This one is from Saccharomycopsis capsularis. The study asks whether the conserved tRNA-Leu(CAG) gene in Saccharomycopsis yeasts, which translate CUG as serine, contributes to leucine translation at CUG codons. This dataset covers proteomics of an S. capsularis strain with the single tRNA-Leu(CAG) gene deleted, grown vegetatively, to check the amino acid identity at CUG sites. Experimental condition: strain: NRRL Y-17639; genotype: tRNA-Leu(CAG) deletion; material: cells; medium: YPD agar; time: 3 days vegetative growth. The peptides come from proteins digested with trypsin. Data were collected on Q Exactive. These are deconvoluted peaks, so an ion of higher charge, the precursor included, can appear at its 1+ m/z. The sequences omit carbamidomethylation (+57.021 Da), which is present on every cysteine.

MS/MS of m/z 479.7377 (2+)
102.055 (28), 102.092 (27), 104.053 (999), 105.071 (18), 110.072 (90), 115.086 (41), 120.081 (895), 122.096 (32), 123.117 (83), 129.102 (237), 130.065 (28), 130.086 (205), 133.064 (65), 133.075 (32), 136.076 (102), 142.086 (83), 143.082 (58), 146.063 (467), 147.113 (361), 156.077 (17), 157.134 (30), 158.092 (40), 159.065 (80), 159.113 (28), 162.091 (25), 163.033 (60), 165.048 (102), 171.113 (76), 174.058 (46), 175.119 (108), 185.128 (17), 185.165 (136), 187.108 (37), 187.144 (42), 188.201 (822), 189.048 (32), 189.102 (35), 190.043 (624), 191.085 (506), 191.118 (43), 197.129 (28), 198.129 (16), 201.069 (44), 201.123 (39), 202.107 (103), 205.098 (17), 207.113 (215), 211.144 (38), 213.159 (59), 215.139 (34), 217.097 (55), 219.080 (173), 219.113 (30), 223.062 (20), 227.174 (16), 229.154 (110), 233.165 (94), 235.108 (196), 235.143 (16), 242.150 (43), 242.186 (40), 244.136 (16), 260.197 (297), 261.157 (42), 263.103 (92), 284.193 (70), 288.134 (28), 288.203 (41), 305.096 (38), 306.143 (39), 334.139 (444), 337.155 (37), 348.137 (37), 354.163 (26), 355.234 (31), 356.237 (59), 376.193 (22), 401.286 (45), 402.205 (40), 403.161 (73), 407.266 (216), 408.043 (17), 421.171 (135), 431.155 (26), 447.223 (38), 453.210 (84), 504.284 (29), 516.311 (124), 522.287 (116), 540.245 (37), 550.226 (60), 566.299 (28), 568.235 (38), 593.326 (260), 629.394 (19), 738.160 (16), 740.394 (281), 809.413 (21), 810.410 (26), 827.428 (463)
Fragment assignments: 104.053 immonium M; 120.081 immonium F; 129.102 y1-H2O; 130.086 y1-NH3; 147.113 y1; 191.085 a2; 191.118 internal-FA-CO; 201.069 b2-H2O; 207.113 internal-SF-CO; 217.097 internal-SF-H2O; 219.080 b2; 219.113 internal-FA; 233.165 internal-FL-CO; 235.108 internal-SF; 242.186 y2-H2O; 260.197 y2; 261.157 internal-FL; 263.103 internal-DF; 288.134 internal-SFA-H2O; 306.143 internal-SFA; 334.139 internal-FAD; 348.137 b3-H2O; 407.266 y3; 421.171 internal-SFAD; 447.223 internal-ADFL; 504.284 y4-H2O; 522.287 y4; 593.326 y5; 740.394 y6; 809.413 y7-H2O; 810.410 y7-NH3; 827.428 y7
Peptide: MSFADFLK (firm, 99%)
Modifications: none; Elemental formula: C45H67N9O12S; Theoretical neutral mass: 957.4630 Da; Cleavages seen: 7 of 7; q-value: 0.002; Neutral mass: 957.461 Da